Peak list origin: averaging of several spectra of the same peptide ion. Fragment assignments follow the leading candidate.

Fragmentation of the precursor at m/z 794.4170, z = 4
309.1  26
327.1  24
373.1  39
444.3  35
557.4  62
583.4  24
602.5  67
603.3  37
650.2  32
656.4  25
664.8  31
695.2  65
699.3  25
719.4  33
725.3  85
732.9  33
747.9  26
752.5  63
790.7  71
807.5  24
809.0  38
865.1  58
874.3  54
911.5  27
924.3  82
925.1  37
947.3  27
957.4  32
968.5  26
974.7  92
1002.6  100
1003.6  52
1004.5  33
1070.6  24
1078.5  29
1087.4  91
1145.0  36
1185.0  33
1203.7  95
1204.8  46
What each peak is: y4 at 444.3 | y5 at 557.4 | b5 at 583.4 | y11 2+ at 602.5 | y18 3+ at 650.2 | b12 2+ at 664.8 | y13 2+ at 695.2 | y20 3+ at 725.3 | y14 2+ at 752.5 | y7 at 807.5 | y15 2+ at 809.0 | b25 3+ at 911.5 | y17 2+ at 924.3 | y18 2+ at 974.7 | b9 at 1002.6 | b9 iso1 at 1003.6 | y20-NH3 2+ or y20-H2O 2+ at 1078.5 | y20 2+ at 1087.4 | y21 2+ at 1145.0 | b22 2+ at 1185.0 | y11 at 1203.7 | y11 iso1 at 1204.8
Top hit: KILEVSGC(cam)DPQTTELDGKPLADHLLAPTR [90%]
Monoisotopic mass: 3173.6391 Da
Share of listed intensity explained: 66%
Protein match: Phosphoribosylformylglycinamidine cyclo-ligase (purM, P08178)
Position in protein: 199-227
Taxon: Escherichia coli

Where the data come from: The sample originates from Escherichia coli. Fragmentation by HCD. Low-resolution MS/MS; allow 0.5 m/z on fragment masses.